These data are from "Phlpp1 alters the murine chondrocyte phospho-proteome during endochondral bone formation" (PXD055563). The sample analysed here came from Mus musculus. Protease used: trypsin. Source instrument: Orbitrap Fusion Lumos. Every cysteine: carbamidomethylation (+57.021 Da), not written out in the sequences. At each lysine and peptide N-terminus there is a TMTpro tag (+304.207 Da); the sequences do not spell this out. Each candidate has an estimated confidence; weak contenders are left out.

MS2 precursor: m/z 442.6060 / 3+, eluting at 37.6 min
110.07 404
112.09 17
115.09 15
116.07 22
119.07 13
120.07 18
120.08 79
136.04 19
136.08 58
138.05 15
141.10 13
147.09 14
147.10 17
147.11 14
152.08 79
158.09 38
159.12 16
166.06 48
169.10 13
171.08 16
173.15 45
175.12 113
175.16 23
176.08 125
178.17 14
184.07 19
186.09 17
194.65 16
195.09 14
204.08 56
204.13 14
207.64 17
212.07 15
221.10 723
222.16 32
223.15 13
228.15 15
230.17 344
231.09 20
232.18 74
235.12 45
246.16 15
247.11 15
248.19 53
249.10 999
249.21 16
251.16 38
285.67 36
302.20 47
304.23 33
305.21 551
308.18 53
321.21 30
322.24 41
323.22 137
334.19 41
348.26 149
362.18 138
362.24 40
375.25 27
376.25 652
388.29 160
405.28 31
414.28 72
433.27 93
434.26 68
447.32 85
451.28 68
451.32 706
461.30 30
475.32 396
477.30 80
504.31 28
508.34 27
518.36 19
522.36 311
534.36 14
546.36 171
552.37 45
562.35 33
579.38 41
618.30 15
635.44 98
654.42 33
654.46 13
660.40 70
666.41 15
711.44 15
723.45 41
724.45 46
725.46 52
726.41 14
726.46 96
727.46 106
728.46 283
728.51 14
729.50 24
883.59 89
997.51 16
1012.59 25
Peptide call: AVANNTK (prob. 0.95)
Mods: only the fixed ones
Formula: C45[13C]14H102N12[15N]4O17
Calculated mass: 1324.7960 Da
Share of listed intensity explained: 31%
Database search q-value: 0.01
Protein match: D-aminoacyl-tRNA deacylase 2 (Dtd2, Q8BHA3)
Position in protein: 129-135
Protein's organism: Mus musculus
Marked peaks: 451.32 [y1] | 552.37 [y2] | 666.41 [y3] | 376.25 [b1] | 475.32 [b2] | 546.36 [b3] | 660.40 [b4] | 534.36 [y2-H2O] | 348.26 [a1] | 447.32 [a2] | 518.36 [a3] | 305.21 [whole tag]